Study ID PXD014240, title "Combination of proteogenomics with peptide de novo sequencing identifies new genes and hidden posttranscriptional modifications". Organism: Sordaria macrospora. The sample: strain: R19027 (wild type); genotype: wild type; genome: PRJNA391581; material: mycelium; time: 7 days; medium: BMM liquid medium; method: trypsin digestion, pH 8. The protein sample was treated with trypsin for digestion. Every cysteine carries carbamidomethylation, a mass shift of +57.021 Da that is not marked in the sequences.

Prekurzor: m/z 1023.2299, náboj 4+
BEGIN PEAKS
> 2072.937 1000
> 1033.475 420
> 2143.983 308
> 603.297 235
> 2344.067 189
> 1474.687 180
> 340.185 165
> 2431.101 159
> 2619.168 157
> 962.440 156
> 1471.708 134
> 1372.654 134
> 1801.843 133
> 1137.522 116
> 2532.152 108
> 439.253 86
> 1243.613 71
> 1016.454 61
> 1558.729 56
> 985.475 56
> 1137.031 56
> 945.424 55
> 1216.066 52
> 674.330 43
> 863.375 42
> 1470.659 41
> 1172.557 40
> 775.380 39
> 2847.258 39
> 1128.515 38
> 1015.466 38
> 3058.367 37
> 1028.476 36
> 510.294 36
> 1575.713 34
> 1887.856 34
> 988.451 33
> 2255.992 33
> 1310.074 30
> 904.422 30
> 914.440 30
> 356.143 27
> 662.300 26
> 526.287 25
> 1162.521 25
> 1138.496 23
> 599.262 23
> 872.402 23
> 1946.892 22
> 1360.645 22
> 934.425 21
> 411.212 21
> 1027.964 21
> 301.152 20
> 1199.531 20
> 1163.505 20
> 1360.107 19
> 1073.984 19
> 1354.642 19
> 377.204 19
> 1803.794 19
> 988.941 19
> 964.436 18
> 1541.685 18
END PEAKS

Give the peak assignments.
377.20 -> y3 +ETK, 603.30 -> y5 +PE, 674.33 -> y6 +A, 775.38 -> y7 +T, 904.42 -> y8 +E, 1162.52 -> y10 +EE, 1474.69 -> y13 +PSK, 1575.71 -> y14 +T, 1801.84 -> y16 +PE, 988.45 -> y18^2 +SS, 2072.94 -> y19 +P, 2143.98 -> y20 +A, 1137.03 -> y21^2 +E, 2344.07 -> y22 +A, 1172.56 -> y22^2, 2431.10 -> y23 +S, 1216.07 -> y23^2, 2532.15 -> y24 +T, 2619.17 -> y25 +S, 1310.07 -> y25^2, 2847.26 -> y27 +EV, 662.30 -> b6, 863.38 -> b8 +SN, 962.44 -> b9 +V, 1033.48 -> b10 +A, 1243.61 -> b12 +PI, 1372.65 -> b13 +E, 1471.71 -> b14 +V, 1558.73 -> b15 +S, 1946.89 -> b19, 1027.96 -> y19-H2O^2, 1028.48 -> y19-NH3^2, 2255.99 -> y21-NH3, 1128.52 -> y21-NH3^2, 945.42 -> b9-NH3, 1015.47 -> b10-H2O, 1016.45 -> b10-NH3, 1354.64 -> b13-H2O, 301.15 -> int. SNV, 340.19 -> int. PIE, 356.14 -> int. PEE, 439.25 -> int. PIEV, 526.29 -> int. PIEVS, 599.26 -> int. PSSPET

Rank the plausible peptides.
TKDSTESNVAPIEVSTSAEAPSSPETPSKEEETAPEETK
Confidence: confident
Runners-up: none